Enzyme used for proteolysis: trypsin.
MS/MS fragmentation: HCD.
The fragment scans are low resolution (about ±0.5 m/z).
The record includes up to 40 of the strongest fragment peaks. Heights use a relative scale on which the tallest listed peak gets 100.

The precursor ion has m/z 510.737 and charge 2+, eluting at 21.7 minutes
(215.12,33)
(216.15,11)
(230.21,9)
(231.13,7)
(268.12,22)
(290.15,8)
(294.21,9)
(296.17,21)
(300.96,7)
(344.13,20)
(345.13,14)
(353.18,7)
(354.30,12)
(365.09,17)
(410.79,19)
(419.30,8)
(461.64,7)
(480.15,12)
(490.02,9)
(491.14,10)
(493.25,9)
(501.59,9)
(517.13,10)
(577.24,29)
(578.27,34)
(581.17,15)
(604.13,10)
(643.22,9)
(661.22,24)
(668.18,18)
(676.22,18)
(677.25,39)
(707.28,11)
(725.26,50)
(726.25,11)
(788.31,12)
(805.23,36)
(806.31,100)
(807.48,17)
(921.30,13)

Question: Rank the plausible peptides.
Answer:
1) [-17.0265]-QAIGSTDAM[+15.9949]K - 0.99

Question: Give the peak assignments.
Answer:
a3 268.12
y2 294.21
b3 296.17
b4 353.18
y3 365.09
y4 480.15
p-H2O++ 501.59
y5 581.17
y6 668.18
y7-H2O 707.28
y7 725.26
y7 M+1 726.25

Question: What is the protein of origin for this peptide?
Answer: Trigger factor (tig, P80698), residues 399 to 408.

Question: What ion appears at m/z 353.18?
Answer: It is b4 at m/z 353.18: the first 4 residues (QAIG), charge 1+.